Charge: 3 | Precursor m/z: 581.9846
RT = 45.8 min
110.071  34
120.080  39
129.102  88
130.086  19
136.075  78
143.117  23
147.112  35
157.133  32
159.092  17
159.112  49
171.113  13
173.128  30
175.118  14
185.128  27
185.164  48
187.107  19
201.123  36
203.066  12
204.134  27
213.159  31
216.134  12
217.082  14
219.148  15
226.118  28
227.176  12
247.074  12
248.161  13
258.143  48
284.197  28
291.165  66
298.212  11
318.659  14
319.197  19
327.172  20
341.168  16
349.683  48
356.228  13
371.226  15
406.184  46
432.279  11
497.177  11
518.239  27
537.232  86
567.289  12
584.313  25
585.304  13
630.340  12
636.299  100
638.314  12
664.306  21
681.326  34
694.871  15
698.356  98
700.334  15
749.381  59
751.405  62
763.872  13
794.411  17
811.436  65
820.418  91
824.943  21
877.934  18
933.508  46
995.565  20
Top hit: KQVNNNLLALVMDSGK
Match confidence: 99%
Modifications: none; Precursor mass error: -1.7 ppm; Bonds covered: 11 of 15; Measured neutral mass: 1742.932 Da
Peak assignments: 120.080 = b2-18^2, 129.102 = y1-18, 130.086 = y1-17, 147.112 = y1, 157.133 = LA-28 internal, 185.128 = LA internal, 185.164 = LV-28 internal, 187.107 = y2-17, 203.066 = DS internal, 204.134 = y2, 213.159 = LV internal, 227.176 = LL internal, 247.074 = MD internal, 284.197 = ALV internal, 291.165 = y3, 298.212 = LLA internal, 341.168 = b6-17^2, 349.683 = b6^2, 356.228 = b3, 537.232 = y5, 567.289 = b5-17, 584.313 = b5, 636.299 = y6, 681.326 = b6-17, 694.871 = y13^2, 698.356 = b6, 749.381 = y7, 794.411 = b7-17, 811.436 = b7, 820.418 = y8, 933.508 = y9, 995.565 = b9

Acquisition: Protein cleavage by trypsin. Recorded with HCD fragmentation (instrument: Orbitrap Exploris 480).